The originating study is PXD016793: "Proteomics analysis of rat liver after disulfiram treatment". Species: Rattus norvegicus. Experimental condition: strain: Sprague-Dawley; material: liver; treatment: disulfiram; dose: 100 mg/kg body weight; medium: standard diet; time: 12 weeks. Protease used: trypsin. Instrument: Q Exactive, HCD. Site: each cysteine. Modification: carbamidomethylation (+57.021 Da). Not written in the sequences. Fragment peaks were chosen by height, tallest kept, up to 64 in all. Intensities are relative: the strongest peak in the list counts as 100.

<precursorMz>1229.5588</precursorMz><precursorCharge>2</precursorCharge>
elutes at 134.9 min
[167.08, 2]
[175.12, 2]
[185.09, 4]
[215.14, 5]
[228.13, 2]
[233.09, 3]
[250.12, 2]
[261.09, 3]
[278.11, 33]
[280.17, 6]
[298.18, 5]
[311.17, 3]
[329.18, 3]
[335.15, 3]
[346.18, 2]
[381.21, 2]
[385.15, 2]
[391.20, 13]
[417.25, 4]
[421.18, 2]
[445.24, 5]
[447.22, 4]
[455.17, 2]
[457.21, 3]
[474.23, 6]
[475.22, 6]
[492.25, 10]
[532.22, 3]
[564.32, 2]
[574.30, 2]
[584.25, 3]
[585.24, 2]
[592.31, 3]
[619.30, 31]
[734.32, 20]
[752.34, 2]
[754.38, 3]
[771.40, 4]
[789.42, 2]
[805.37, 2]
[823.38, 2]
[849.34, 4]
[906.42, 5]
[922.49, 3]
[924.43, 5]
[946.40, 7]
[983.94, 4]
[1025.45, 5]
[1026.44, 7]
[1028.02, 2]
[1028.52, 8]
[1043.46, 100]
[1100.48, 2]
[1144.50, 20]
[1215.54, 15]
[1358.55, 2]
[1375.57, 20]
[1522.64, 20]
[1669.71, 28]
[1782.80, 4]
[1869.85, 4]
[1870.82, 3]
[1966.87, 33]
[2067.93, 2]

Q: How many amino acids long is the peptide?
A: 21 residues long.

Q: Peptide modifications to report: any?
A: No, nothing to report.

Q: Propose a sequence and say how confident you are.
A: YNLTPSIFFCATPPDDGNLCR
Confidence: confident, 99%

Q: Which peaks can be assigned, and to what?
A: 167.08 (internal PS-H2O), 175.12 (y(1)), 185.09 (internal PS), 215.14 (internal LT), 228.13 (internal NL), 250.12 (a(2)), 261.09 (b(2)-NH3), 278.11 (b(2)), 280.17 (internal PSI-H2O), 298.18 (internal PSI), 311.17 (internal NLT-H2O), 329.18 (internal NLT), 335.15 (y(2)), 391.20 (b(3)), 445.24 (internal PSIF), 455.17 (internal FFC), 474.23 (b(4)-H2O), 475.22 (b(4)-NH3), 492.25 (b(4)), 592.31 (internal PSIFF), 619.30 (y(5)), 734.32 (y(6)), 752.34 (internal PSIFFC), 771.40 (b(7)-H2O), 789.42 (b(7)), 946.40 (y(8)), 983.94 (y(17)++), 1025.45 (y(9)-H2O), 1026.44 (y(9)-NH3), 1043.46 (y(9)), 1144.50 (y(10)), 1215.54 (y(11)), 1358.55 (y(12)-NH3), 1375.57 (y(12)), 1522.64 (y(13)), 1669.71 (y(14)), 1782.80 (y(15)), 1966.87 (y(17)), 2067.93 (y(18))